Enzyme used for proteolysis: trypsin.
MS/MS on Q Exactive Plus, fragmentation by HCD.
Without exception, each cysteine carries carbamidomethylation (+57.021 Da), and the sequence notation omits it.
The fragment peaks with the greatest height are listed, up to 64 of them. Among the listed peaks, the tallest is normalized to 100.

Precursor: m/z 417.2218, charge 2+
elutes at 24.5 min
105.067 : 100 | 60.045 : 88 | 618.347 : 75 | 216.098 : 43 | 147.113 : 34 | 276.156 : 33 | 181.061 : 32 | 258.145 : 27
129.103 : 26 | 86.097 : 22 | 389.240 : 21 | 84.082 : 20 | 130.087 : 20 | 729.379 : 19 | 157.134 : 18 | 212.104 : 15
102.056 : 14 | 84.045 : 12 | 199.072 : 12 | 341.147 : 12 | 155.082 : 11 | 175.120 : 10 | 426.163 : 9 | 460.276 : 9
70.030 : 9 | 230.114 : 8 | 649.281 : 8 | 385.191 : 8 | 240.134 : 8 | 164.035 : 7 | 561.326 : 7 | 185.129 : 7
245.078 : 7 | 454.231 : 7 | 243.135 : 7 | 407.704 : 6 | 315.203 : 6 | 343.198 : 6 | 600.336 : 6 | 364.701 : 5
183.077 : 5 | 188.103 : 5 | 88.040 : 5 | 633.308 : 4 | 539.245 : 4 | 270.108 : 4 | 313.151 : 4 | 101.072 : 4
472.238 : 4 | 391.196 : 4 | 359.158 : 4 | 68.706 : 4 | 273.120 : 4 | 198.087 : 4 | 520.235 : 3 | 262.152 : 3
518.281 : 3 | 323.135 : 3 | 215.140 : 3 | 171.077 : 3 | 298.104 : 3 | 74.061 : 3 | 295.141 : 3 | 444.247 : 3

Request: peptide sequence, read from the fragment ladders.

Precursor at m/z 417.2218 and 2+, hence neutral mass 832.429 Da.

The y ions, taken from the C-terminus, build up from water plus a proton (19.018):
y1 147.113: +128.095 = K
y2 276.156: +129.043 = E
y3 389.240: +113.084 = L/I
y4 460.276: +71.036 = A
y5 561.326: +101.050 = T
y6 618.347: +57.021 = G
Taking the last y ion from MH+ leaves 215.09 = a gap that may be N + T, or Q + S (this step gives no order)

From a start of one proton (1.007), the b ions read from the N-terminal end:
b2 216.098: +215.091 = a gap that may be N + T, or Q + S (this step gives no order)
b3 273.120: +57.022 = G

Result: {215.091}GTALEK, incomplete where a mass is shown. L stands for leucine or isoleucine, which have the same mass.

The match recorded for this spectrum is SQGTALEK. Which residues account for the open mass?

- SQ: calculated 215.091, observed 215.091
Calculated mass 832.429 Da; observed 832.429 Da.

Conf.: 0.99
Peak assignments:
a1 60.045
y6 618.347
b2 216.098
y1 147.113
y2 276.156
y2-H2O 258.145
y1-H2O 129.103
imm. L/I 86.097
y3 389.240
imm. K-NH3 84.082
y1-NH3 130.087
y7-NH3 729.379
AL-CO internal 157.134
GTA-H2O internal 212.104
imm. E 102.056
imm. E-H2O 84.045
b2-NH3 199.072
y4 460.276
GTA internal 230.114
y5 561.326
AL internal 185.129
LE internal 243.135
GTAL internal 343.198
y6-H2O 600.336
y7-H2O(2+) 364.701
a2 188.103
imm. Q 101.072
b3 273.120
b2-H2O 198.087
LE-CO internal 215.140
imm. T 74.061